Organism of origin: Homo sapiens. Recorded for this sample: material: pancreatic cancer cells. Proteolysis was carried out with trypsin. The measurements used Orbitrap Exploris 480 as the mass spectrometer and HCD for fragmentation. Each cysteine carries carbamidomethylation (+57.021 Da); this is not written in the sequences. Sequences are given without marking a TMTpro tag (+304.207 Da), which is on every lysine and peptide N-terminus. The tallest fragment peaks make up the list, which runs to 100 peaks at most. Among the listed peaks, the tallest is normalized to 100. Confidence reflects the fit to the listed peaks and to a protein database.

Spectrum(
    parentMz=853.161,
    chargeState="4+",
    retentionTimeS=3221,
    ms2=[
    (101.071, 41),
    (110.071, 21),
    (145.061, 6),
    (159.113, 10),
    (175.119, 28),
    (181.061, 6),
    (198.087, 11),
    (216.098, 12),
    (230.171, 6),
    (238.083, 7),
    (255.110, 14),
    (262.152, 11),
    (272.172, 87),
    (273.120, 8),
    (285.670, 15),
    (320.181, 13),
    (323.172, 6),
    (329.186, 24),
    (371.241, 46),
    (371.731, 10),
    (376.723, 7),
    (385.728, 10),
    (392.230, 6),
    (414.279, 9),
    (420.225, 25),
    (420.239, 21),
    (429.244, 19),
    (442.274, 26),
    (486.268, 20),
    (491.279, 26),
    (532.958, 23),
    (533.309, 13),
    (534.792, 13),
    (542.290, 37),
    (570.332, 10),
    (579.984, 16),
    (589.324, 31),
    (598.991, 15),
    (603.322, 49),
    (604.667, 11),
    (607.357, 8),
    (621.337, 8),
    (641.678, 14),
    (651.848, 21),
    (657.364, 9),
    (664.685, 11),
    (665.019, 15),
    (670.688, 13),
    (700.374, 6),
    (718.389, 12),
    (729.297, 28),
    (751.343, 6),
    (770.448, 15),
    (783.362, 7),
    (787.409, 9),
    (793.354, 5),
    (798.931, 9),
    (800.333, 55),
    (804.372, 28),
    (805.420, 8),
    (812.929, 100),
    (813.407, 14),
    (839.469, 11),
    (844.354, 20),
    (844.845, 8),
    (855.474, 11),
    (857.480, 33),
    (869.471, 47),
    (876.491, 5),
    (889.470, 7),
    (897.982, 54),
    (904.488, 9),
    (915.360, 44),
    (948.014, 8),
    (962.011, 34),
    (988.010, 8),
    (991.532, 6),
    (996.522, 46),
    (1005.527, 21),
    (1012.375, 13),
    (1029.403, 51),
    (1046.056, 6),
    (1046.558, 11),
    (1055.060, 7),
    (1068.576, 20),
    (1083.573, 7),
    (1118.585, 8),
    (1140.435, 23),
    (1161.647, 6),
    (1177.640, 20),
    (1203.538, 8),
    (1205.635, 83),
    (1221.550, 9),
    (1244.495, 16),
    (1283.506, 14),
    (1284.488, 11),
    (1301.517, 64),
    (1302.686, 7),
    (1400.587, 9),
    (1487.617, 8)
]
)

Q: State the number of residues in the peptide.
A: Its length is 28 residues.

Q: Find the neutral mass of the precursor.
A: The neutral mass is 3408.615 Da, from (m/z − 1.00728) × 4.

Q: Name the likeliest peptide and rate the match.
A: HQSLSPNHPPPQLGQSVGSQNDAY[+79.9663]DVPR
Reliability: 99%
Other candidates: n/a

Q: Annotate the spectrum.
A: 812.93 -> b12++, 272.17 -> y2+, 1205.64 -> b8+, 1301.52 -> y11+, 800.33 -> y6+, 897.98 -> b14++, 1029.40 -> y8+, 603.32 -> b8++, 869.47 -> b13++, 371.24 -> y3+, 996.52 -> b16-H2O++, 915.36 -> y7+, 101.07 -> imm(Q), 542.29 -> b12+++, 962.01 -> b15++, 857.48 -> b5+, 729.30 -> y5+, 175.12 -> y1+, 442.27 -> b1+, 420.23 -> internal PPPQ, 329.19 -> b3++, 1140.44 -> y9-NH3+, 110.07 -> imm(H), 1005.53 -> b16++, 651.85 -> b9++, 420.24 -> b5-H2O++, 1068.58 -> b7+, 486.27 -> y4+, 1177.64 -> a8+, 429.24 -> b5++, 579.98 -> b13+++, 1244.50 -> y10+, 770.45 -> b4+, 598.99 -> b14+++, 285.67 -> b2++, 1283.51 -> y11-H2O+, 255.11 -> internal GQS-H2O, 641.68 -> b15+++, 1012.38 -> y8-NH3+, 533.31 -> internal PPPQL, 320.18 -> b3-H2O++, 534.79 -> b7++, 670.69 -> b16+++, 216.10 -> internal QS, 198.09 -> internal QS-H2O, 839.47 -> b5-H2O+, 1046.56 -> b17-NH3++, 1284.49 -> y11-NH3+, 385.73 -> b4++, 570.33 -> b2+, 414.28 -> a1+, 657.36 -> b3+, 1400.59 -> y12+, 621.34 -> internal PPQLGQ, 1118.59 -> b19-NH3++, 1487.62 -> y13+, 273.12 -> internal GQS, 1055.06 -> b17++, 1083.57 -> b18++, 889.47 -> b14-NH3++, 1302.69 -> b9+, 376.72 -> b4-H2O++, 323.17 -> internal PPQ, 145.06 -> internal GS, 700.37 -> b10++, 1046.06 -> b17-H2O++

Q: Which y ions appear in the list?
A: y1, y2, y3, y4, y5, y6, y7, y8, y10, y11, y12 and y13.